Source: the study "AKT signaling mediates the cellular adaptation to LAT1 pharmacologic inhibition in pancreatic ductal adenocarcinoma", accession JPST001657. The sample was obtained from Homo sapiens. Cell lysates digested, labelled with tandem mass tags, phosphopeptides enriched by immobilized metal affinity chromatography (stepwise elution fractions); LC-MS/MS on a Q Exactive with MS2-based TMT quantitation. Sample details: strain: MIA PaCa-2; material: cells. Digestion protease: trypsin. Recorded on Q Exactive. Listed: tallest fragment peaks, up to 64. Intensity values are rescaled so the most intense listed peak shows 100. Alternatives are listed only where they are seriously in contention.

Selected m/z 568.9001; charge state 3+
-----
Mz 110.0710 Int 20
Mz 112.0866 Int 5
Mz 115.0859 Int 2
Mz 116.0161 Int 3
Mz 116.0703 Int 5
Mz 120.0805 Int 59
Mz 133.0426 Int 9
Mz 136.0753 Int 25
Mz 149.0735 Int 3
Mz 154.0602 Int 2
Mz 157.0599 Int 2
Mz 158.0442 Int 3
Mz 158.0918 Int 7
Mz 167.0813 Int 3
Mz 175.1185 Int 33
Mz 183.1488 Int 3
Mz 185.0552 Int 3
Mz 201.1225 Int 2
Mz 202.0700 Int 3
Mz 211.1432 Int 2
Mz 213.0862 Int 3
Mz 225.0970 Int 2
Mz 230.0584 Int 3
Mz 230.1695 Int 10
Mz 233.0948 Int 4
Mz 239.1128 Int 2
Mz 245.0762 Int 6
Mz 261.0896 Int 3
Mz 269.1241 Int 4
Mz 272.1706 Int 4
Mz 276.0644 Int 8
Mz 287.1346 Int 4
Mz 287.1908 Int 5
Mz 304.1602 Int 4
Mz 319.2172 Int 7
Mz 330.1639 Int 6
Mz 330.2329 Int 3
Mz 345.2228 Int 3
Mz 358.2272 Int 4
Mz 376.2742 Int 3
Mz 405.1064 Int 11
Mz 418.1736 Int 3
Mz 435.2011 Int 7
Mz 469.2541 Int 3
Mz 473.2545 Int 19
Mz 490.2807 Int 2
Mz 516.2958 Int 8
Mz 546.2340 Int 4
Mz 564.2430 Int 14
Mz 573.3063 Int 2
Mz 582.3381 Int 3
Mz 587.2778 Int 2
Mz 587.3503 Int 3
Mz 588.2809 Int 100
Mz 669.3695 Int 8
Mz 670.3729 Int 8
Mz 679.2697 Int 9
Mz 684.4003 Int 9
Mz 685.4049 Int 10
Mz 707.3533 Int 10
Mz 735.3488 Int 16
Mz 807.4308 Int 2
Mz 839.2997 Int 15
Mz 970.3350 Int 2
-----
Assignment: (+229.16)-GAN(+0.98)DFMC(+57.02)DEMER
Est. probability: 99%
Formula: C65[13C]4H106N17[15N]O26S3
Bonds covered: 11 of 11
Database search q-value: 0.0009
Protein's organism: Homo sapiens
Neutral mass: 1703.678 Da
Annotation:
* 112.0866 = imm(R-NH3)
* 120.0805 = imm(F)
* 133.0426 = imm(C(cam))
* 158.0918 = y1-NH3
* 175.1185 = y1
* 230.1695 = cleaved tag
* 233.0948 = internal EM-CO
* 245.0762 = internal DE
* 261.0896 = internal EM
* 276.0644 = internal C(+57.02)D
* 287.1346 = y2-NH3
* 287.1908 = b1
* 304.1602 = y2
* 330.2329 = a2
* 358.2272 = b2
* 405.1064 = internal C(+57.02)DE
* 418.1736 = y3-NH3
* 435.2011 = y3
* 473.2545 = b3
* 546.2340 = y4-H2O
* 564.2430 = y4
* 588.2809 = b4
* 679.2697 = y5
* 707.3533 = a5
* 735.3488 = b5
* 839.2997 = y6
* 970.3350 = y7